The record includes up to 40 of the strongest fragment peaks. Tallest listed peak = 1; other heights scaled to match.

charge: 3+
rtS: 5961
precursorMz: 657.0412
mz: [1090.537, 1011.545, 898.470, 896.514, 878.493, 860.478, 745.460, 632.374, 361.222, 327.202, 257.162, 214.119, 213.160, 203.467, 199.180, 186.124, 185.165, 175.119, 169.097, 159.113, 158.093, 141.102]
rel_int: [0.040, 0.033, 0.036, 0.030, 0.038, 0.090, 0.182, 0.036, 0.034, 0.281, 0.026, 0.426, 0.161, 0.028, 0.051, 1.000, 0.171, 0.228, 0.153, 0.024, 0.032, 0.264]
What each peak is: y1 175.119 | y3 361.222 | y6 632.374 | y7 745.460 | y8 860.478 | y10 1090.537 | y16++ 878.493 | b2 214.119 | b3 327.202 | y1-NH3 158.093 | y2-NH3 257.162 | a2 186.124 | int(VL-CO) 185.165 | int(VL) 213.160
Likeliest peptide: NVLVIIARDDDLSALSVR, 90%
Mods: none | Chemical formula: C85H149N25O28 | Precursor mass error: +0.7 ppm | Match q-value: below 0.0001

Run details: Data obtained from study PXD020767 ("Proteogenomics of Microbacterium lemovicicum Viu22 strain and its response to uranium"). Sample source (organism): Microbacterium sp. LEw-1055. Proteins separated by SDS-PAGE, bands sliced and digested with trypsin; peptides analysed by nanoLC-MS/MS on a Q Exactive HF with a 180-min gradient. Digest: trypsin. These spectra were measured on Q Exactive HF.